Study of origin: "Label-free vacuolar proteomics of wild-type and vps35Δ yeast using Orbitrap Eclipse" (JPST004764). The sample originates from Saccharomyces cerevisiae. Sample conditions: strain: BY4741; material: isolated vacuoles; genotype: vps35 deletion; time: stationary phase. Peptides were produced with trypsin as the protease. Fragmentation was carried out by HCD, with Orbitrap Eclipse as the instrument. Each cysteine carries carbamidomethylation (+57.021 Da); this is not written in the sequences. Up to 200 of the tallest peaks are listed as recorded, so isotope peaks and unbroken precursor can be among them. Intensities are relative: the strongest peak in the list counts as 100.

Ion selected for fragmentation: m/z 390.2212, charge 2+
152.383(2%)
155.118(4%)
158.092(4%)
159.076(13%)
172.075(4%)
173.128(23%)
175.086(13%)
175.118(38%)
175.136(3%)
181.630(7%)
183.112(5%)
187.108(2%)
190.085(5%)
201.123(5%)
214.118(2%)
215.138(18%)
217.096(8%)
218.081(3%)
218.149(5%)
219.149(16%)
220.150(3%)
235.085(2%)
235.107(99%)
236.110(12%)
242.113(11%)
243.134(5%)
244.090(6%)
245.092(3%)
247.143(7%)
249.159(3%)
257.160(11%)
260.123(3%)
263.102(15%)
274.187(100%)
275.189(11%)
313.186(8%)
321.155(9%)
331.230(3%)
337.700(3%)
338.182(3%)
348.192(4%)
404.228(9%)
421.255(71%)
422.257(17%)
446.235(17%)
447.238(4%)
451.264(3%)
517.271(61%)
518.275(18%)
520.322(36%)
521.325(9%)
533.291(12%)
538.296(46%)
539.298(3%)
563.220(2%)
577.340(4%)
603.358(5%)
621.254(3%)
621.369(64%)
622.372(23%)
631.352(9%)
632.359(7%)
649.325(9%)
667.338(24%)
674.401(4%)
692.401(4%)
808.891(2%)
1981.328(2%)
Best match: SATVFVR, probability 0.90
PTMs: none
Calculated mass: 778.4337 Da
Mass error: -7.5 ppm
Share of listed intensity explained: 51%
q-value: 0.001
Protein: Glucosidase 2 subunit beta (GTB1, Q04924)
Location: 653-659
Measured neutral mass: 778.428 Da
Residues the ladder does not order: none
Matched peaks: 158.092 = y1-NH3+, 159.076 = b2+, 173.128 = internal-TV-CO, 175.118 = y1+, 183.112 = internal-TV-H2O, 201.123 = internal-TV, 219.149 = internal-VF-CO, 220.150 = internal-VF-CO isotope, 242.113 = b3-H2O+, 247.143 = internal-VF, 257.160 = y2-NH3+, 260.123 = b3+, 274.187 = y2+, 275.189 = y2+ isotope, 337.700 = y6-H2O++, 348.192 = internal-TVF, 404.228 = y3-NH3+, 421.255 = y3+, 422.257 = y3+ isotope, 520.322 = y4+, 521.325 = y4+ isotope, 603.358 = y5-H2O+, 621.369 = y5+, 622.372 = y5+ isotope, 674.401 = y6-H2O+, 692.401 = y6+